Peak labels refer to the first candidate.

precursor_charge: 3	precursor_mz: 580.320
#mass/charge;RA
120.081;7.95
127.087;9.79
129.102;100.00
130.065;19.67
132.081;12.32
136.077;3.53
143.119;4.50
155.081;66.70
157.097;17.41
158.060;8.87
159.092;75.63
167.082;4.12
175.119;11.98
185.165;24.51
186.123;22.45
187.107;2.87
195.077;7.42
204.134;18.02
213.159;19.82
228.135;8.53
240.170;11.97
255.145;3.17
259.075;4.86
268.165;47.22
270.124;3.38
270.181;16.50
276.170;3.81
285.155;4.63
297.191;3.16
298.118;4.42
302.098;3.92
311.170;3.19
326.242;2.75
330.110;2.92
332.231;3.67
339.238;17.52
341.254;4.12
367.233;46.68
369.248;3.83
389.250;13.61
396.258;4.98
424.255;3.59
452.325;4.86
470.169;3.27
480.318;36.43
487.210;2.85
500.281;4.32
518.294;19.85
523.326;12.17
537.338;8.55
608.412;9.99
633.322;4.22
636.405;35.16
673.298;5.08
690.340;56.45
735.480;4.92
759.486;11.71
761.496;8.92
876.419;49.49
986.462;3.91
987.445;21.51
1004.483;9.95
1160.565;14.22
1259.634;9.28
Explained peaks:
  204.134 y2
  332.231 y3
  389.250 y4
  518.294 y5
  633.322 y6
  690.340 y7
  876.419 y8
  1004.483 y9
  1160.565 y11
  1259.634 y12
  155.081 b2
  268.165 b3
  367.233 b4
  480.318 b5
  636.405 b7
  735.480 b8
  129.102 y1-H2O
  186.123 y2-H2O
  187.107 y2-NH3
  500.281 y5-H2O
  986.462 y9-H2O
  987.445 y9-NH3
  127.087 a2
  240.170 a3
  339.238 a4
  452.325 a5
  608.412 a7
  157.097 internal-VG
  185.165 internal-IV-CO
  213.159 internal-IV
  228.135 internal-VQ
  270.181 internal-GIV
  285.155 internal-GVQ
  302.098 internal-GDE
  326.242 internal-IVI
  369.248 internal-VIVG
  159.092 Imm-W
Putative IDs:
  PGIVIVGVQWGDEGKGK	high
PTMs: none; Elemental formula: C79H127N21O23; Monoisotopic mass: 1737.9414 Da; Explained intensity: 83%; Backbone bonds with an ion: 14 of 16; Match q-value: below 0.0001; Precursor neutral mass: 1737.938 Da; Stretches of unproven order: P1-G2, G16-K17

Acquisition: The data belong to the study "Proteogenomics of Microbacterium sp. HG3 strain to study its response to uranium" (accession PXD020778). The sample under study is from Microbacterium sp. Conditions of this sample: strain: HG3. The proteins underwent trypsin digestion. Spectra from Q Exactive HF.